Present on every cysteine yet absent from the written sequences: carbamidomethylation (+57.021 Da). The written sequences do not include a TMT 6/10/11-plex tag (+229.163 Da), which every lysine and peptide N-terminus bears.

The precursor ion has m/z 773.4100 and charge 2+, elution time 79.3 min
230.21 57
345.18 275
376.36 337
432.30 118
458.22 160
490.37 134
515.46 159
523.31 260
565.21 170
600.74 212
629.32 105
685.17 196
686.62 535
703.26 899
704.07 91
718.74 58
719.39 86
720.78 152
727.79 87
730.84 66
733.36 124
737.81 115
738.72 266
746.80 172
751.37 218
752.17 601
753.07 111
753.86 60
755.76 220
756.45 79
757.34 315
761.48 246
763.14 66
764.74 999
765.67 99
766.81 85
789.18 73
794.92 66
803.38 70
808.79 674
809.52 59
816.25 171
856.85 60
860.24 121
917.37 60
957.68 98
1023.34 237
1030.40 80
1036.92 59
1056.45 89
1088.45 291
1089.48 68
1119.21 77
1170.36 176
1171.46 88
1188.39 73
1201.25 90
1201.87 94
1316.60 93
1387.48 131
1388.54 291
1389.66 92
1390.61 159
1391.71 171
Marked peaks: 764.74: precursor-H2O++, 686.62: y3+, 376.36: y1+, 757.34: y4+, 1088.45: y7+, 345.18: b1+, 523.31: y2+, 1023.34: b7+, 1170.36: b8+, 458.22: b2+, 515.46: b3+, 860.24: b6+, 629.32: b4+, 1171.46: b8+ isotope, 789.18: b5+, 1089.48: y7+ isotope, 917.37: y5+
Sequence: DIGNCAYFK
Reliability: secure
Other possibilities: none close
Modified residues: only the fixed ones | Chemical formula: C64[13C]8H110N14[15N]2O19S | Calculated monoisotopic mass: 1544.8063 Da | Bond coverage: 8 of 8 | Source protein: Rho GTPase-activating protein 20 (Arhgap20, Q6IFT4) | Location: 204-212 | Order not fixed by the main ion series: none

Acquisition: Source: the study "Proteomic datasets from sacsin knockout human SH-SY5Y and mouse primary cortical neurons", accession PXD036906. The sample derives from Mus musculus. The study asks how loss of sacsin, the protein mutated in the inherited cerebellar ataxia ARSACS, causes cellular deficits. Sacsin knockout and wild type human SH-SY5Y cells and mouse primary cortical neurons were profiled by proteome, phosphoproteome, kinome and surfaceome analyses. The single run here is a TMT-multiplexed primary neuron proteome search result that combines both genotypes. The peptides result from digestion with trypsin. Fragment ions were generated by CID. MS2 resolution: low (0.5 m/z tolerance).